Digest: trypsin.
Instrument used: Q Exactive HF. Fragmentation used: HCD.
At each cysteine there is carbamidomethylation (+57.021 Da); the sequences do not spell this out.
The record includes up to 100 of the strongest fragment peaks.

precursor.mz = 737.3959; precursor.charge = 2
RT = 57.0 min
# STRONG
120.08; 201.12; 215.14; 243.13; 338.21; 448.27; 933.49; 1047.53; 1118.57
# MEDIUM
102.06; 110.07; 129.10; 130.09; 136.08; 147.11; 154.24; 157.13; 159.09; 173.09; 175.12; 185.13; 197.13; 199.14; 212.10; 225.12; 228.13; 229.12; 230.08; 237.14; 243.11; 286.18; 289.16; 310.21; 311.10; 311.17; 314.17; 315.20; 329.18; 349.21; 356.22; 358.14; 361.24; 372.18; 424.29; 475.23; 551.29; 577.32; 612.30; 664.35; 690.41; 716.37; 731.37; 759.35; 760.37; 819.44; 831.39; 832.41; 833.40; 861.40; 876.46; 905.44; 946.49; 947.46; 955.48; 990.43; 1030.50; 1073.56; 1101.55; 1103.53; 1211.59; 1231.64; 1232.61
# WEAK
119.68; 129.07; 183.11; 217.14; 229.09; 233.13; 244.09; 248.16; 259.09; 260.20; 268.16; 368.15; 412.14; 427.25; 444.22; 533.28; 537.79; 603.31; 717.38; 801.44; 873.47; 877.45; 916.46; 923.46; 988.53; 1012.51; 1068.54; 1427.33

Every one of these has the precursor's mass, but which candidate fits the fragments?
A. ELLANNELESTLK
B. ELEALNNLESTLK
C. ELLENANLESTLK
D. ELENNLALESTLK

The answer is A. The matched b and y ions number 13 for A, 9 for B, 10 for C and 9 for D.

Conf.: confident, 99%
Assigned peaks:
102.06 a1+
129.10 y1-H2O+
130.09 y1-NH3+
147.11 y1+
157.13 internal-LA-CO
185.13 internal-LA
215.14 a2+
225.12 b2-H2O+
229.09 internal-NN
243.13 b2+
244.09 internal-NE
260.20 y2+
338.21 b3-H2O+
356.22 b3+
358.14 internal-NNE
361.24 y3+
372.18 internal-ELE
427.25 b4+
448.27 y4+
577.32 y5+
664.35 y12-NH3++
690.41 y6+
801.44 y7-H2O+
819.44 y7+
916.46 y8-NH3+
933.49 y8+
1030.50 y9-NH3+
1047.53 y9+
1101.55 y10-NH3+
1118.57 y10+